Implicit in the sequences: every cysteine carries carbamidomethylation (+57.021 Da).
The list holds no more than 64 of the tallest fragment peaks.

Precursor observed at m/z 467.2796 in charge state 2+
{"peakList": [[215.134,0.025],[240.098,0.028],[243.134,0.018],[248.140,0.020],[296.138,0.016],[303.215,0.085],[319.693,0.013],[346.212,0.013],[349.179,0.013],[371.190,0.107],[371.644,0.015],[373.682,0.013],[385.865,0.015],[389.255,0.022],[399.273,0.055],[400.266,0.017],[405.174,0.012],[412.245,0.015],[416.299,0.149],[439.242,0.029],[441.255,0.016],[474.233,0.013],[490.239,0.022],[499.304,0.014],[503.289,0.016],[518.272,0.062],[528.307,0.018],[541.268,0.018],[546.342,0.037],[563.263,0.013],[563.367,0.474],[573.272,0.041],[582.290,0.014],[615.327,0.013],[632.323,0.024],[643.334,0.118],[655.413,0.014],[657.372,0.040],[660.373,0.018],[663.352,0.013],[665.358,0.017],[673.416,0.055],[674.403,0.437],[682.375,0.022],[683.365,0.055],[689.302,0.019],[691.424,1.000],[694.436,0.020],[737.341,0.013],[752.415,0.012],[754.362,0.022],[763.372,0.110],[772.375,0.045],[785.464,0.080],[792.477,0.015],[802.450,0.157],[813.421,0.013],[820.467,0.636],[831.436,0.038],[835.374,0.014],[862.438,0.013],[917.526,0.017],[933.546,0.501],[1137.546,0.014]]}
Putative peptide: LEQFLKR
Estimated confidence: 99%
Modifications: none
Formula: C43H72N12O11
Bonds covered: 5 of 6
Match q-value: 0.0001
Protein match: Threonine--tRNA ligase (thrS, A5FP01)
Protein positions: 275-281
Interpreted peaks: y5 (691.42), y6 (820.47), precursor (933.55), y4 (563.37), y5-NH3 (674.40), y6-H2O (802.45), y3 (416.30), b3 (371.19), y2 (303.22), y3-NH3 (399.27), y4-NH3 (546.34), int. FLK (389.26), b2 (243.13), y5++ (346.21), int. EQF (405.17)

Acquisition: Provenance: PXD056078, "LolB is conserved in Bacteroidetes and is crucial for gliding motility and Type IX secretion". The sample material stems from Flavobacterium johnsoniae. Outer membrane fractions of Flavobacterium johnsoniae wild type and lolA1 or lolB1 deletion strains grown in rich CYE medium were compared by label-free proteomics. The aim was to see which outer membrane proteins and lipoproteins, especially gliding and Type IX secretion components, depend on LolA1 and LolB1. The enzyme used for digestion was trypsin. Acquisition instrument: timsTOF Pro.